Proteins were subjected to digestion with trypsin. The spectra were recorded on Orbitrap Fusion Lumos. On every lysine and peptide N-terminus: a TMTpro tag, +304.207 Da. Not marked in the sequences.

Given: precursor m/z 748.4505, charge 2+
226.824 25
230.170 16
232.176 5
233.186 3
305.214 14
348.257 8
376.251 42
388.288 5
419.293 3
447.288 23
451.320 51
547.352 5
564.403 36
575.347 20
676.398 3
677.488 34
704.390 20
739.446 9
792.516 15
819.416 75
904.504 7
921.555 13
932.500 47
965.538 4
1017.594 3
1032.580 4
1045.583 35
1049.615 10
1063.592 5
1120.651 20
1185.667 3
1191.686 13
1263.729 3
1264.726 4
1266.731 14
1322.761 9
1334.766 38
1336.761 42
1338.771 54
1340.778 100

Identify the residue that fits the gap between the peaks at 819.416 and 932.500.
Measured gap 113.084 versus residue mass 113.084: a match to leucine or isoleucine (L/I).

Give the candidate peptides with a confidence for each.
AAQEDILK [near certain]

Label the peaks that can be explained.
m/z 305.214: intact tag
m/z 348.257: a1
m/z 376.251: b1
m/z 419.293: a2
m/z 447.288: b2
m/z 451.320: y1
m/z 547.352: a3
m/z 564.403: y2
m/z 575.347: b3
m/z 676.398: a4
m/z 677.488: y3
m/z 704.390: b4
m/z 739.446: prec-H2O++
m/z 792.516: y4
m/z 819.416: b5
m/z 904.504: a6
m/z 921.555: y5
m/z 932.500: b6
m/z 1017.594: a7
m/z 1032.580: y6-NH3
m/z 1045.583: b7
m/z 1049.615: y6
m/z 1120.651: y7

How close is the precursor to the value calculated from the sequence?
The expected m/z is 748.4524, making the error -2.6 ppm.

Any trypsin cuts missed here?
Missed sites: 0.

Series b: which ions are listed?
b1, b2, b3, b4, b5, b6 and b7.

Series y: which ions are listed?
y1, y2, y3, y4, y5, y6 and y7.